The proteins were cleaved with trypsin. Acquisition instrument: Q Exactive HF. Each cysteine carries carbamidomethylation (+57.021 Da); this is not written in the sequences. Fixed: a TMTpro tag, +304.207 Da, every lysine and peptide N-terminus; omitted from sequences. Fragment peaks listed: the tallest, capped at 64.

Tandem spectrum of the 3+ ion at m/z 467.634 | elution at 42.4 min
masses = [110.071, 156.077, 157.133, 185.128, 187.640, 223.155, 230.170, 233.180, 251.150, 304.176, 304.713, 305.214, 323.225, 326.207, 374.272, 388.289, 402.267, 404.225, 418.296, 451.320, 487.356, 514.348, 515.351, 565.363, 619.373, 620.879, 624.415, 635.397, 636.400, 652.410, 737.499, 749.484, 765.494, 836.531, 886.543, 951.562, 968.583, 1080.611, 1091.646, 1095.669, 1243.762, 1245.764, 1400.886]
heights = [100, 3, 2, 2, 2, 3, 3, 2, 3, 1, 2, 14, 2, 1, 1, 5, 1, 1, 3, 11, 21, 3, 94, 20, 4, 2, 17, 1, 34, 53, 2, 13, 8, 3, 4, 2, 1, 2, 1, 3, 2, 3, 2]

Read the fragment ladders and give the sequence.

Precursor (3+) at m/z 467.634: neutral mass 1399.880 Da.

Here is the y series, read from the C-terminus and starting from water plus a proton (19.018):
y1 451.320: +432.302 = K(+304.21)
y2 565.363: +114.043 = N
y3 636.400: +71.037 = A
y4 749.484: +113.084 = L/I
y5 886.543: +137.059 = H
Taking the last y ion from MH+ leaves 514.34 = a mass that would fit L/I + P, after taking off the terminal +304.21

The b ladder begins at 1.007 (a proton) and is read from the N-terminus:
b1 402.267: +401.260 = P with the terminal +304.21
b2 515.351: +113.084 = L/I
b3 652.410: +137.059 = H
b4 765.494: +113.084 = L/I
b5 836.531: +71.037 = A
Gap from the last b ion to MH+ - H2O: 546.35 = a mass that would fit K(+304.21) + N

The spectrum matches PLHLANK, whose calculated mass is 1399.880 Da. These steps cannot tell L from I.

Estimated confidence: almost certain
Explained peaks: 110.071: imm(H) | 157.133: internal-LA-CO | 185.128: internal-LA | 223.155: internal-LH-CO | 251.150: internal-LH | 305.214: whole tag | 374.272: a1 | 402.267: b1 | 451.320: y1 | 487.356: a2 | 515.351: b2 | 565.363: y2 | 619.373: y3-NH3 | 624.415: a3 | 636.400: y3 | 652.410: b3 | 737.499: a4 | 749.484: y4 | 765.494: b4 | 836.531: b5 | 886.543: y5 | 1400.886: prec